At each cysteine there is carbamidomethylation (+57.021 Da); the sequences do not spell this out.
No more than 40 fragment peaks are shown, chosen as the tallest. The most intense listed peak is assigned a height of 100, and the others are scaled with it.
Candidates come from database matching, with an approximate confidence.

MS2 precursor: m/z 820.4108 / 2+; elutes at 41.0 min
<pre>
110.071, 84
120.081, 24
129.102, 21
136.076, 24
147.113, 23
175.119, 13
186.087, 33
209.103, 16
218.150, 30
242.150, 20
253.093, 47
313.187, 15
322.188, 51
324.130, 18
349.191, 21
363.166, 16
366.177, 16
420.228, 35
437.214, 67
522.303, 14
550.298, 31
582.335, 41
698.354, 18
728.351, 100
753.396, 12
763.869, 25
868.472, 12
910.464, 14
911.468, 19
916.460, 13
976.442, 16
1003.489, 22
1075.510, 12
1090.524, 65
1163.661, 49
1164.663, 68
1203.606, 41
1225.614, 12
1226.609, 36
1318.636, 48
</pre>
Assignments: Imm-H (110.07) | Imm-F (120.08) | y1-18 (129.10) | Imm-Y (136.08) | y1 (147.11) | internal AH (209.10) | y2 (218.15) | internal HD (253.09) | b3 (322.19) | internal AHD (324.13) | y3 (349.19) | internal HDI (366.18) | y4 (420.23) | b4 (437.21) | a5 (522.30) | b5 (550.30) | y13(2+) (728.35) | y7 (753.40) | y14(2+) (763.87) | y8 (916.46) | y9 (1003.49) | y10 (1090.52) | y11 (1203.61) | y12 (1318.64)
Suggested sequence: IAHDISSYSFVAMAK (prob. 99%)
Mods: none
Elemental formula: C74H114N18O22S
Theoretical neutral mass: 1638.8076 Da
Intensity explained: 68%
Bond coverage: 12 of 14
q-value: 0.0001

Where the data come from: The sample was digested using trypsin. Acquisition details: instrument Orbitrap Exploris 480, fragmentation HCD.